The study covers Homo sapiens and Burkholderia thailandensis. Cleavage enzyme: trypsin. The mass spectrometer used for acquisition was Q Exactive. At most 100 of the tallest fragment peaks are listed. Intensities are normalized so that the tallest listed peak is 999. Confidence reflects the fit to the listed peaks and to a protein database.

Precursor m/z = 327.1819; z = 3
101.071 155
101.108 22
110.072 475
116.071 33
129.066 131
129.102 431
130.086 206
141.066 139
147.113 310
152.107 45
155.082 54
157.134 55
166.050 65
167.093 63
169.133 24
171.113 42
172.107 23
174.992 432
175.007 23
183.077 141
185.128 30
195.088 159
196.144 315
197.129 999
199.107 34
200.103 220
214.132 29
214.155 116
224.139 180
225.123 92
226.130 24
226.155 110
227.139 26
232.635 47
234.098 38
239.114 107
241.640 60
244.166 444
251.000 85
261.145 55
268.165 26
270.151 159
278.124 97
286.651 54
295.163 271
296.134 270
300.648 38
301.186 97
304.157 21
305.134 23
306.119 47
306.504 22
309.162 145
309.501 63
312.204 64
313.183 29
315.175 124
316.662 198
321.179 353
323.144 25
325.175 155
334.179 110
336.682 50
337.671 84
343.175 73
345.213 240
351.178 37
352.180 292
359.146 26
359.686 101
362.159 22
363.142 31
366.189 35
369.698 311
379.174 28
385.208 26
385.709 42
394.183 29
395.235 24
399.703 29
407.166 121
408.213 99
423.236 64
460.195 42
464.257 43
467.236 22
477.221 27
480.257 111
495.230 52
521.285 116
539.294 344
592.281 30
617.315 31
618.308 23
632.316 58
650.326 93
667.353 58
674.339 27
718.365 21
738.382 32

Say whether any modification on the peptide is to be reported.
No, there is none to report.

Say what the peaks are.
110.072  immonium H
244.166  y2
129.102  y1-H2O
321.179  p-H2O 3+
539.294  y5
369.698  y7 2+
147.113  y1
296.134  internal GHT
345.213  y3
200.103  internal AQ
130.086  y1-NH3
224.139  b2-H2O
195.088  internal GH
270.151  y5 2+
101.071  a1
325.175  y6-H2O 2+
309.162  b6-H2O 2+
214.155  a2
521.285  y5-H2O
480.257  b5-H2O
334.179  y6 2+
226.155  y2-H2O
239.114  internal HT
359.686  b7-H2O 2+
408.213  b8-H2O 2+
278.124  internal GHT-H2O
650.326  y6-NH3
225.123  b2-NH3
423.236  b4-H2O
167.093  internal GH-CO
241.640  y4 2+
667.353  y6
157.134  internal LA-CO
261.145  y5-H2O 2+
232.635  y4-H2O 2+
464.257  y4-H2O
171.113  internal TP-CO
199.107  internal TP
617.315  b6-H2O
185.128  internal LA
394.183  internal AQGH
227.139  y2-NH3
323.144  internal QGH
172.107  internal AQ-CO
101.108  immonium K
718.365  b7-H2O

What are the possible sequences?
QLAQGHTPK
ID confidence: 99%
Close rivals: nothing close

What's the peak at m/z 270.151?
You are looking at y5 2+ at m/z 270.151, which corresponds to the last 5 residues (GHTPK), charge 2+.

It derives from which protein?
DNA-directed RNA polymerase subunit omega (rpoZ, Q2SY71, Burkholderia thailandensis), residues 29 to 37.